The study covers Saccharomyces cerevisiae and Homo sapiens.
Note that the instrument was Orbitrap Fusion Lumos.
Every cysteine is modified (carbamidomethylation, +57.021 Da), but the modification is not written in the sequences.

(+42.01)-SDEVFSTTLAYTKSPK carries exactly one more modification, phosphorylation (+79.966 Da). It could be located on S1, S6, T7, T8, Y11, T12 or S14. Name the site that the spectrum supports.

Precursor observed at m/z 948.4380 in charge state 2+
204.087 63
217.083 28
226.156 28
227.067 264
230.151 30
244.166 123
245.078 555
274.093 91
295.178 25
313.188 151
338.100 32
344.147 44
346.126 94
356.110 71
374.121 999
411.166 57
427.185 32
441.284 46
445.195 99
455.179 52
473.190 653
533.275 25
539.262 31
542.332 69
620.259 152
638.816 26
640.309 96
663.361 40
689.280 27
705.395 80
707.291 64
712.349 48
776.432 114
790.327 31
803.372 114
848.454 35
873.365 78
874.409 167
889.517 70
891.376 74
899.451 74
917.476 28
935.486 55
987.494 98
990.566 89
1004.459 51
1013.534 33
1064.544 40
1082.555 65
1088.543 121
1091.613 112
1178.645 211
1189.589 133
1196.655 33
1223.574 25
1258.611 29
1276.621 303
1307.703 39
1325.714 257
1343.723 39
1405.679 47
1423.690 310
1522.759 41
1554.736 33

The modification resides on S14; written in full, (+42.01)-SDEVFSTTLAYTKS(+79.97)PK. y3 at 411.166 and y4 at 539.262 will fit S14 but will not fit T12. Putting the modification on S14 matches y3 at 411.166, y4 at 539.262 and y5 at 640.309; putting it on Y11 does not. When tested against y6 at 803.372, y7 at 874.409 and y8 at 987.494, the placement at S14 holds and the placement at T8 does not.

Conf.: near certain, 99%
Ions assigned:
a2 217.083
y2-H2O 226.156
b2-H2O 227.067
int(TK) 230.151
y2 244.166
b2 245.078
y3-H3PO4 313.188
int(DEV) 344.147
a3 346.126
b3-H2O 356.110
b3 374.121
y3 411.166
y4-H3PO4 441.284
a4 445.195
b4-H2O 455.179
b4 473.190
y4 539.262
y5-H3PO4 542.332
b5 620.259
y11 2+ 638.816
y5 640.309
y12-H3PO4 2+ 663.361
b6-H2O 689.280
y6-H3PO4 705.395
b6 707.291
y12 2+ 712.349
y7-H3PO4 776.432
b7-H2O 790.327
y6 803.372
y7 874.409
y8-H3PO4 889.517
b8-H2O 891.376
precursor-H3PO4 2+ 899.451
y8 987.494
y9-H3PO4 990.566
b9-H2O 1004.459
y9 1088.543
y10-H3PO4 1091.613
y11-H3PO4 1178.645
y10 1189.589
y11-H2O 1258.611
y11 1276.621
y12-H3PO4 1325.714
y12-H2O 1405.679
y12 1423.690
y13 1522.759
b14-H3PO4 1554.736